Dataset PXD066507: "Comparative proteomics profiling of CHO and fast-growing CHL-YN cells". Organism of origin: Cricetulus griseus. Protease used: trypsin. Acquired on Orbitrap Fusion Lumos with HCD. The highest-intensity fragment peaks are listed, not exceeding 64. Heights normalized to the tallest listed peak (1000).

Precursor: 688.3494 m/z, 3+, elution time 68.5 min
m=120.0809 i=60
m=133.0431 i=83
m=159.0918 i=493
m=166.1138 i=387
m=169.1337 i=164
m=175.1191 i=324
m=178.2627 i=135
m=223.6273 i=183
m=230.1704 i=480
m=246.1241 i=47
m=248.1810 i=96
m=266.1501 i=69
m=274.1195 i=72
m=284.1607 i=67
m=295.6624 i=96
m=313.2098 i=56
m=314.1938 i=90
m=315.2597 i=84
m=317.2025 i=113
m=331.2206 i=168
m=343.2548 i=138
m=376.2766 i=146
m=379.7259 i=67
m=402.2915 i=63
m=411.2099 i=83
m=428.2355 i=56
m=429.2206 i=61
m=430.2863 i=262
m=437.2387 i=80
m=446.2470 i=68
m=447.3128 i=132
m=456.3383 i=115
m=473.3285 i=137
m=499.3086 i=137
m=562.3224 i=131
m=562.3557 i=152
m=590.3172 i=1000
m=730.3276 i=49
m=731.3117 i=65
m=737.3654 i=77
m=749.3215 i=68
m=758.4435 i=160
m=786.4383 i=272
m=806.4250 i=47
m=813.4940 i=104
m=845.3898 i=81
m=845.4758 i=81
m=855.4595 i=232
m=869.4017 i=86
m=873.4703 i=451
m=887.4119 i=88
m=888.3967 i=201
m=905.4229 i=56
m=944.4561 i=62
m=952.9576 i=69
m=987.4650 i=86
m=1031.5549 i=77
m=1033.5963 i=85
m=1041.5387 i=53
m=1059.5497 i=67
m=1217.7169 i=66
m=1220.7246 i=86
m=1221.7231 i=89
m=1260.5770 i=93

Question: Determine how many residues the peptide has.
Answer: The peptide is 15 residues long.

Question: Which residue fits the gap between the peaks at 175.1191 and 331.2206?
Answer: Spacing 156.1015 -> arginine (R), residue mass 156.1011.

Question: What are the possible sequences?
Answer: [TMT6plex]-SLC[Carbamidomethyl]PVSWVSAWDDRR (0.99)

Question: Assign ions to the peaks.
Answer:
133.0431,immonium C(cam)
159.0918,immonium W
166.1138,y2^2
175.1191,y1
223.6273,y3^2
230.1704,whole tag
266.1501,int PVS-18
274.1195,int LC[Carbamidomethyl]
284.1607,int PVS
313.2098,y2-18
314.1938,y2-17
317.2025,b1
331.2206,y2
402.2915,a2
428.2355,y3-18
429.2206,y3-17
430.2863,b2
446.2470,y3
562.3224,a3
590.3172,b3
730.3276,y5-17
737.3654,y12^2
758.4435,a5
786.4383,b5
845.4758,a6
855.4595,b6-18
873.4703,b6
887.4119,y7-18
888.3967,y7-17
905.4229,y7
987.4650,y8-17
1031.5549,a7
1041.5387,b7-18
1059.5497,b7
1260.5770,y10-17

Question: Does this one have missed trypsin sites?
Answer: Missed cleavages: 1; C-terminal to R14.